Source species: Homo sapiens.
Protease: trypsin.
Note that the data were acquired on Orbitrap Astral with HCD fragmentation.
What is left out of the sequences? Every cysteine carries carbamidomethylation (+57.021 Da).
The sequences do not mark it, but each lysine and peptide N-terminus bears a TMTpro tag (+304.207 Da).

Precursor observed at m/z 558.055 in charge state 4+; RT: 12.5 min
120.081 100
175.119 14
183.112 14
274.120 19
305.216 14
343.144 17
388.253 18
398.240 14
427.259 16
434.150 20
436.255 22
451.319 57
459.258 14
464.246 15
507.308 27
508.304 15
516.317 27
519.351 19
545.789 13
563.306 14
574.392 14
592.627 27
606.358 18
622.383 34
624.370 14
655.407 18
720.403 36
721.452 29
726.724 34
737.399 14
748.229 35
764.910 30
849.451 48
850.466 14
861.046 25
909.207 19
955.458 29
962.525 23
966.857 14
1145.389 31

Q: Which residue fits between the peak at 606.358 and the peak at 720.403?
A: Observed difference: 114.045. Matching residue: asparagine (N). Residue mass: 114.043.

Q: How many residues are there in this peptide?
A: Peptide length = 14 residues.

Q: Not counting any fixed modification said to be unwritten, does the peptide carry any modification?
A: No reportable modification.

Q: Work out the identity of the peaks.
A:
y1+ +K	451.319
y3+ +GN	622.383
y4+ +V	721.452
b1+ +M	436.255
b3+ +LG	606.358
b4+ +N	720.403
b5+ +E	849.451
b6+ +I	962.525
internal CLC	434.150
whole tag	305.216

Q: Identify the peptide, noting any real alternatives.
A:
* MLGNEICLCIVGNK, 0.99